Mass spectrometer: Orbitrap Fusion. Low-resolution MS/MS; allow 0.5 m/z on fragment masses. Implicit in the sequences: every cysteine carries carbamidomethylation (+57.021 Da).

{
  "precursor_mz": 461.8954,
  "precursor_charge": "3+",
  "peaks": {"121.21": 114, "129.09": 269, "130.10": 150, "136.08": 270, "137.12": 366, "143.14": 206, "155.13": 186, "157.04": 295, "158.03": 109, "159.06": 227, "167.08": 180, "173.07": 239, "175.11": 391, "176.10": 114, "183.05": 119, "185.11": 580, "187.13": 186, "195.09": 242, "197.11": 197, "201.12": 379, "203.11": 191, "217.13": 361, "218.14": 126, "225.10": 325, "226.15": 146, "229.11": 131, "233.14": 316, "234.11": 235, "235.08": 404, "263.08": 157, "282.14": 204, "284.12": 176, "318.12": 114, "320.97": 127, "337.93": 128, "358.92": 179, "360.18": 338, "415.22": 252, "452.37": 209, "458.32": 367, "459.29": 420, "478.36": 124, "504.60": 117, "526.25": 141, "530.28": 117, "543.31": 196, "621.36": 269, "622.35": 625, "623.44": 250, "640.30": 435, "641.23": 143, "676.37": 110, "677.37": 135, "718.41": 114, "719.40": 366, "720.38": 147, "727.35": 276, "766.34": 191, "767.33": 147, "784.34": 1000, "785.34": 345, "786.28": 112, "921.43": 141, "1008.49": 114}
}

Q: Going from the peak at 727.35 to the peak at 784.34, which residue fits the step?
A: A residue mass of 57.02, that of glycine (G), matches the observed gap of 56.99.

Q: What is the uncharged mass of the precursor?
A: The calculation (m/z − 1.00728) × 3 returns 1382.664 Da.

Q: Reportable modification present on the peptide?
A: Yes, this peptide carries a heavy SILAC label on R12.

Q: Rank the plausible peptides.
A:
1. FDLSHGSPQMVR[+10.0083] - 0.99

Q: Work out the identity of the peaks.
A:
784.34 y(7)
622.35 y(5)-H2O
185.11 y(1)
640.30 y(5)
235.08 a(2)
785.34 y(7) M+1
727.35 y(6)
415.22 y(3)
623.44 y(5)-H2O M+1
543.31 y(4)
167.08 y(1)-H2O
284.12 y(2)
263.08 b(2)
641.23 y(5) M+1
526.25 y(4)-NH3
921.43 y(8)
504.60 y(9)++
1008.49 y(9)

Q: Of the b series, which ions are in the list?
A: b2.

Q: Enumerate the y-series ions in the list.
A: y1, y2, y3, y4, y5, y6, y7, y8 and y9.

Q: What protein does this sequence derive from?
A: Kinase suppressor of Ras 1 (KSR1, Q8IVT5), residues 328 to 339.

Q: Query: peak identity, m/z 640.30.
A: That peak, m/z 640.30, is y(5): the last 5 residues (PQMVR), charge 1+.